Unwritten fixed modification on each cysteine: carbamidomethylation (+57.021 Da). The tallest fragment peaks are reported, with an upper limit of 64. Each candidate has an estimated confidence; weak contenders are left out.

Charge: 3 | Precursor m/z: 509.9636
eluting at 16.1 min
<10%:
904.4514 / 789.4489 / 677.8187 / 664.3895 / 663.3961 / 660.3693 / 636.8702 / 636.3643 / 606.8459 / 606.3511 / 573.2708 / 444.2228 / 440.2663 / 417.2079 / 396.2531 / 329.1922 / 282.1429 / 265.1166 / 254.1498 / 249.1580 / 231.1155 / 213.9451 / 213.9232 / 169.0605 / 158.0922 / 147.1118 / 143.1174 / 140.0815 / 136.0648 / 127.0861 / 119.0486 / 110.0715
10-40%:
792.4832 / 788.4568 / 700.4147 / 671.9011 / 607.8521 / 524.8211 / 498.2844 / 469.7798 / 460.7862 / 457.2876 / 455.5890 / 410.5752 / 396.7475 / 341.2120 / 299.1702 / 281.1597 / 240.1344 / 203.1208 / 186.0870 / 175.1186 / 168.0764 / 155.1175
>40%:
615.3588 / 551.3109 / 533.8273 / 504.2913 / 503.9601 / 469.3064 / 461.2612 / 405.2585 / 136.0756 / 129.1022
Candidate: QGLYEKPVRPGRK (99%)
Modified residues: none
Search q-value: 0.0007
Protein match: 40S ribosomal protein S24 (DPMN_024520, A0A9D4RCD6)
Taxon: Dreissena polymorpha
Measured neutral mass: 1526.869 Da
Peak identities: {"immonium Y": 136.08, "p-NH3^3": 504.29, "y7^2": 405.26, "p-H2O^3": 503.96, "y8^2": 469.31, "y10^2": 615.36, "y9^2": 533.83, "y1-H2O": 129.10, "b2-H2O": 168.08, "y11^2": 671.90, "y12^2": 700.41, "y7-NH3": 792.48, "y7-NH3^2": 396.75, "y4": 457.29, "y9-H2O^2": 524.82, "y10^3": 410.58, "b2": 186.09, "b3": 299.17, "b3-H2O": 281.16, "y10-NH3^2": 606.85, "b5-H2O": 573.27, "b2-NH3": 169.06, "b4-H2O": 444.22, "b3-NH3": 282.14, "y10-H2O^2": 606.35, "y1": 147.11, "a2": 158.09}

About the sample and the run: The biological material was derived from Dreissena polymorpha. The peptides result from digestion with trypsin. The mass spectrometer was Q Exactive.